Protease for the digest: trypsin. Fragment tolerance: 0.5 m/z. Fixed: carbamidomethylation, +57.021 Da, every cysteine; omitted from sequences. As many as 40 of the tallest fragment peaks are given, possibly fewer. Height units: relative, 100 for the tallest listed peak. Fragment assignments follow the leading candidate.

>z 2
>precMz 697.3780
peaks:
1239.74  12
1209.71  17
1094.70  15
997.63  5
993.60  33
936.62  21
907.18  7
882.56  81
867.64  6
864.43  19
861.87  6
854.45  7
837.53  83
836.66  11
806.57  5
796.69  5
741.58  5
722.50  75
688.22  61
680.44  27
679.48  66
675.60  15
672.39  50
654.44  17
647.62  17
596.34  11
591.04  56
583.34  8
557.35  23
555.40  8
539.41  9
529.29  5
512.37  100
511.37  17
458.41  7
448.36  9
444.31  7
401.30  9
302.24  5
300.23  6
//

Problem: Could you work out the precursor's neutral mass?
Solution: 1392.741 Da. Working: subtract the proton mass 1.00728 from the m/z, then multiply by 2.

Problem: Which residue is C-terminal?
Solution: Lysine, K.

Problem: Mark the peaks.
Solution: 512.37 (y4) | 837.53 (y7) | 882.56 (b9) | 722.50 (y6) | 688.22 (p-H2O(2+)) | 672.39 (b7) | 993.60 (y9) | 557.35 (b6) | 936.62 (y8) | 864.43 (b9-H2O) | 654.44 (b7-H2O) | 1209.71 (y11) | 1094.70 (y10) | 1239.74 (b12) | 596.34 (y11-H2O(2+)) | 401.30 (b4) | 854.45 (a9) | 458.41 (b5) | 300.23 (b3) | 302.24 (y2) | 741.58 (a8) | 529.29 (a6)

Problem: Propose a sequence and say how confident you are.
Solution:
1. IADTGVDPLPLM[+15.9949]K[+8.0142]	0.98

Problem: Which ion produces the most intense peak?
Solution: The annotation at m/z 512.37 is y4, which stands for the last 4 residues (PLMK), charge 1+.

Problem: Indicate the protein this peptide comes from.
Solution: Transaldolase (NWMN_1672, A0A0H3K955), residues 148 to 160.

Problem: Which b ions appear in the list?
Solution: b3, b4, b5, b6, b7, b9 and b12.